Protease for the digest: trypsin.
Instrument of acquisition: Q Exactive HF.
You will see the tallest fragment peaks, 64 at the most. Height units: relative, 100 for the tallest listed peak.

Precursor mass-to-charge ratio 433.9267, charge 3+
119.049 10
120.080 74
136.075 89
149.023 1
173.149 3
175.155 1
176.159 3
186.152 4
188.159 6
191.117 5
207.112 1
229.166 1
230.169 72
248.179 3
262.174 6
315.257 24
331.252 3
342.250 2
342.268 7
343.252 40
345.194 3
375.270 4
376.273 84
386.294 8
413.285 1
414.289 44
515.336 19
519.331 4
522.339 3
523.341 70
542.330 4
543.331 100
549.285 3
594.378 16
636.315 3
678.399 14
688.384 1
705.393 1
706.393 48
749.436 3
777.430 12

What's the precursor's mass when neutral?
1298.758 Da, from (m/z − 1.00728) × 3.

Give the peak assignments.
120.08 → Imm-F
136.08 → Imm-Y
230.17 → cleaved tag
262.17 → y2^2
315.26 → a1
343.25 → b1
376.27 → y1
386.29 → a2
414.29 → b2
515.34 → a3
523.34 → y2
543.33 → b3
594.38 → y3
678.40 → a4
688.38 → b4-H2O
706.39 → b4
749.44 → a5
777.43 → b5

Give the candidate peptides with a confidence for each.
(tmt)-IAEYAFK(tmt) (secure, 99%)

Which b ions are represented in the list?
b1, b2, b3, b4 and b5.

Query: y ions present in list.
y1, y2 and y3.

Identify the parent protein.
Isocitrate dehydrogenase [NAD] subunit gamma 1, mitochondrial (Idh3g, P70404, Mus musculus), residues 200 to 206 (shared; other genes: 1).